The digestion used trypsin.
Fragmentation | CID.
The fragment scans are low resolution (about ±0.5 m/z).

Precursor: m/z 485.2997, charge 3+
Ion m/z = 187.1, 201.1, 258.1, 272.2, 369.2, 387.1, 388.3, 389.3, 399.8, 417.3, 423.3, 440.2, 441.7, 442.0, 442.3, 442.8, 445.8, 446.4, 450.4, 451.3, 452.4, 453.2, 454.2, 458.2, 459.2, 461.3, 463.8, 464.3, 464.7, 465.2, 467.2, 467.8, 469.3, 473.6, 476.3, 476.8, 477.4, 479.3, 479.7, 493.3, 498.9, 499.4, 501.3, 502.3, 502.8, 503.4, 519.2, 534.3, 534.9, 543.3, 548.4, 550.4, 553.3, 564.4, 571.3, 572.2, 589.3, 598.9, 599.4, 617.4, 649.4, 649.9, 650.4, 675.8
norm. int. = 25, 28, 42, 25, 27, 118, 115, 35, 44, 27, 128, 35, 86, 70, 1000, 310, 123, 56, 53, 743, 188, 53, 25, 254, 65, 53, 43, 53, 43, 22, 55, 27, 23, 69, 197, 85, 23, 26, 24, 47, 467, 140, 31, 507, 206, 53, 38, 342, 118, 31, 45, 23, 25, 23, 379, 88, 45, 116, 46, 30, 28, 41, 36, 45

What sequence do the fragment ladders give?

The precursor at m/z 485.2997, charge 3+, has a neutral mass of 1452.877 Da.

b ladder from the N-terminus, baseline proton = 1.007:
b? 187.1: +186.1 = a gap that fits W, or A + D, or E + G, or S + V (order open)
b? 258.1: +71.0 = A
b? 387.1: +129.0 = E
b? 458.2: +71.1 = A
b? 571.3: +113.1 = L/I
From the last b ion up to MH+ less water: 864.6 = possibly K(+304.21) + K(+304.21)

Combined: [186.1]AEAL[864.6]. These steps give only the mass of each gap. L stands for leucine or isoleucine, which have the same mass.

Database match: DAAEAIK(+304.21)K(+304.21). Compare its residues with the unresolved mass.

DA weighs 186.064, for the gap of 186.1.
K(+304.21)K(+304.21) weighs 864.604, for the gap of 864.6.
The whole peptide comes to 1452.880 Da, against 1452.877 measured.

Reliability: firm
Peak labels:
b(2)	187.1
b(3)	258.1
b(4)	387.1
y(6)(3+)	423.3
y(2)(2+)	442.3
y(1)	451.3
y(1) M+1	452.4
b(5)	458.2
b(5) M+1	459.2
y(3)(2+)	498.9
b(7)(2+)	502.3
y(4)(2+)	534.3
b(6)	571.3
b(6) M+1	572.2
y(5)(2+)	598.9